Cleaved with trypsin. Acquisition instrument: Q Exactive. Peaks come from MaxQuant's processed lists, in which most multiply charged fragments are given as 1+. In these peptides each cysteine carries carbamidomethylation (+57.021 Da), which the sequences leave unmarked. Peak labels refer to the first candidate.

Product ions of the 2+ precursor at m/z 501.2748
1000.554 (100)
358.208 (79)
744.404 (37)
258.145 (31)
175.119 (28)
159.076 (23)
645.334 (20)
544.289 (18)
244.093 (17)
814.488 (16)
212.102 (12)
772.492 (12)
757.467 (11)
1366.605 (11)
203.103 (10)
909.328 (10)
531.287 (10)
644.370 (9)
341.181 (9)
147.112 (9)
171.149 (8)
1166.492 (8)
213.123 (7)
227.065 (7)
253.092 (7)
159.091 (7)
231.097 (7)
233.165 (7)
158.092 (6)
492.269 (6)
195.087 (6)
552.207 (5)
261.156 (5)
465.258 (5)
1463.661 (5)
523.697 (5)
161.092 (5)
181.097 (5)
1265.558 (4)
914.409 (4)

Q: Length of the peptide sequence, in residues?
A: 9 residues long.

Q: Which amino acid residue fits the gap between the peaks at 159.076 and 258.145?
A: Spacing 99.069 -> valine (V), residue mass 99.068.

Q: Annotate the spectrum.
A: {"147.112": "y1 +K", "261.156": "y2 +N", "358.208": "y3 +P", "544.289": "y4 +W", "645.334": "y5 +T", "744.404": "y6 +V", "159.076": "b2 +TG", "258.145": "b3 +V", "341.181": "y3-NH3", "492.269": "p-H2O²⁺", "212.102": "int. PN", "159.091": "imm. W"}

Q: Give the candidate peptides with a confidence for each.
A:
1. TGVVTWPNK: 0.99

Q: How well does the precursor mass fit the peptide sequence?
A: The calculated m/z equals 501.2744; accordingly, the error equals +0.9 ppm.

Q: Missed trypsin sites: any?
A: It has none.

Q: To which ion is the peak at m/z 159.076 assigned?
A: m/z 159.076 = b2; the first 2 residues (TG), charge 1+.

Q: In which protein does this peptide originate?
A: Endo/exonuclease/phosphatase domain-containing protein (CELE_T08B6.4, O44527), residues 343 to 351.